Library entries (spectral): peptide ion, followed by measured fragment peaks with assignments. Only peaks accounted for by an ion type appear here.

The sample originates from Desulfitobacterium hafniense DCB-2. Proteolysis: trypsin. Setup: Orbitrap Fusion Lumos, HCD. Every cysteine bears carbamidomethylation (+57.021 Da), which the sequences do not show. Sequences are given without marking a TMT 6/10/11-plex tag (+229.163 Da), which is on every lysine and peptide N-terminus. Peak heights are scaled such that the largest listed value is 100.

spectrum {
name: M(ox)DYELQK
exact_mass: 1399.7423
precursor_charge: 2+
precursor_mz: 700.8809
#m/z;intensità [%];assegnazione
136.076;11;immonium Y
230.171;39;intact tag
376.277;15;y1
428.236;24;b2-CH4SO
487.310;2;y2-NH3
504.337;11;y2
591.300;5;b3-CH4SO
617.421;13;y3
668.882;100;precursor-CH4SO^2+
720.343;23;b4-CH4SO
746.464;5;y4
784.341;2;b4
833.427;10;b5-CH4SO
909.528;14;y5
961.486;10;b6-CH4SO
1024.555;10;y6
}
Confidence: near certain

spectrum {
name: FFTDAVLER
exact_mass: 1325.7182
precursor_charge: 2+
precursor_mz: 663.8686
#m/z;intensità [%];assegnazione
112.087;4;immonium R-NH3
120.081;13;immonium F
143.118;4;int AV-CO
158.093;11;y1-NH3
171.113;4;int AV
175.120;69;y1
215.140;8;int LE-CO
217.083;3;int TD
230.171;67;intact tag
243.135;10;int LE
286.141;4;int DAV
287.136;12;y2-NH3
288.120;8;int TDA
304.163;7;y2
346.141;3;int FTD-H2O
349.245;20;a1
364.152;7;int FTD
377.241;26;b1
387.189;4;int TDAV
400.221;13;y3-NH3
417.247;8;y3
435.189;9;int FTDA
496.315;7;a2
516.316;4;y4
524.310;15;b2
587.354;81;y5
625.358;6;b3
702.381;7;y6
740.385;100;b4
783.427;5;a5
803.429;11;y7
811.422;79;b5
882.496;10;a6
910.491;40;b6
950.497;25;y8
1023.575;9;b7
}
Confidence: near certain

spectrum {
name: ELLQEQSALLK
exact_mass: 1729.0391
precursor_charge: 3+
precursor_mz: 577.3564
#m/z;intensità [%];assegnazione
101.071;11;immonium Q
102.056;7;immonium E
198.088;10;int QS-H2O
216.099;3;int QS
230.172;21;intact tag
240.099;15;int QE-H2O
258.110;11;int QE
272.162;2;int SAL
331.220;4;a1
359.215;23;b1
376.278;85;y1
444.305;8;a2
472.300;71;b2
489.363;95;y2
557.390;8;a3
573.349;2;y8^2+
585.385;100;b3
602.448;48;y3
673.486;22;y4
685.449;9;a4
713.444;75;b4
760.518;25;y5
814.492;7;a5
825.460;4;b5-NH3
842.487;37;b5
871.553;2;y6-NH3
888.577;2;y6
970.547;6;b6
1039.568;5;b7-H2O
1057.579;4;b7
1110.606;3;b8-H2O
1111.604;3;b8-H2O isotope
1128.617;4;b8
1129.620;4;b8 isotope
}
Confidence: near certain

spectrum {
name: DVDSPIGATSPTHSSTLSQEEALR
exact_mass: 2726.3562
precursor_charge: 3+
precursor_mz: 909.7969
#m/z;intensità [%];assegnazione
110.072;54;immonium H
157.098;4;int SP-CO
158.093;4;y1-NH3
171.114;6;int IG
175.120;26;y1
185.093;4;int SP
216.099;4;int SQ
225.099;11;int HS
230.171;9;intact tag
239.115;6;int TH
258.110;5;int QE
268.167;6;int PIG
271.178;5;y2-NH3
345.199;26;b1
359.242;18;y3
416.273;7;a2
444.268;14;b2
488.285;15;y4
559.296;83;b3
617.328;6;y5
618.333;10;a4
628.318;32;b4-H2O
646.328;100;b4
670.336;6;y12-H2O^2+
679.342;6;y12^2+
725.371;9;b5-H2O
743.381;13;b5
745.386;8;y6
828.471;19;a6
832.419;29;y7
856.466;36;b6
913.487;43;b7
945.504;17;y8
956.529;11;a8
984.524;29;b8
1046.552;18;y9
1067.562;8;b9-H2O
1085.572;14;b9
1115.573;4;y10-H2O
1133.584;45;y10
1144.609;5;a10
1154.594;12;b10-H2O
1172.604;13;b10
1202.606;11;y11-H2O
1220.616;79;y11
1352.694;4;b12-H2O
1357.675;18;y12
1370.705;4;b12
1458.723;10;y13
1555.776;17;y14
1642.808;5;y15
}
Confidence: near certain

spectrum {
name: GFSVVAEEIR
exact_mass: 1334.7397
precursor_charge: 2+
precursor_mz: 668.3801
#m/z;intensità [%];assegnazione
102.055;8;immonium E
120.081;11;immonium F
158.093;18;y1-NH3
171.114;5;int VA
173.093;4;int AE-CO
175.120;74;y1
201.088;16;int AE
230.171;55;intact tag
259.094;7;int EE
259.198;8;a1
271.178;20;y2-NH3
287.193;22;b1
288.204;100;y2
300.156;5;int VAE
330.131;10;int AEE
406.267;20;a2
417.247;22;y3
429.200;6;int VAEE
434.263;19;b2
493.300;11;a3
503.284;6;b3-H2O
521.295;48;b3
592.368;30;a4
602.353;10;b4-H2O
617.328;11;y5
620.363;90;b4
659.375;4;precursor-H2O^2+
691.437;11;a5
716.396;16;y6
719.432;71;b5
762.474;4;a6
790.469;50;b6
815.465;10;y7
891.516;10;a7
902.497;23;y8
919.512;55;b7
1020.560;12;a8
1048.555;47;b8
}
Confidence: near certain

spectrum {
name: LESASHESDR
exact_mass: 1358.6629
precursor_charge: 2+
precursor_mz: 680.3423
#m/z;intensità [%];assegnazione
110.072;44;immonium H
158.093;8;y1-NH3
175.119;100;y1
225.099;13;int SH
230.171;70;intact tag
267.110;14;int HE
273.121;8;y2-NH3
315.261;15;a1
343.255;24;b1
354.143;8;int SHE
377.179;31;y3
383.168;6;int SASH
418.729;9;b6-H2O^2+
427.732;10;b6^2+
444.303;11;a2
472.299;29;b2
492.255;19;b7^2+
506.221;6;y4
535.771;8;b8^2+
559.330;21;b3
593.285;9;b9^2+
602.372;12;a4
626.255;8;y5-NH3
630.368;30;b4
643.279;7;y5
671.338;10;precursor-H2O^2+
671.830;7;precursor-NH3^2+
689.404;10;a5
699.390;16;b5-H2O
717.400;59;b5
730.312;15;y6
801.349;11;y7
826.465;9;a6
836.448;7;b6-H2O
854.459;14;b6
888.381;30;y8
983.501;11;b7
999.412;13;y9-H2O
1017.425;46;y9
1185.556;36;b9
}
Confidence: near certain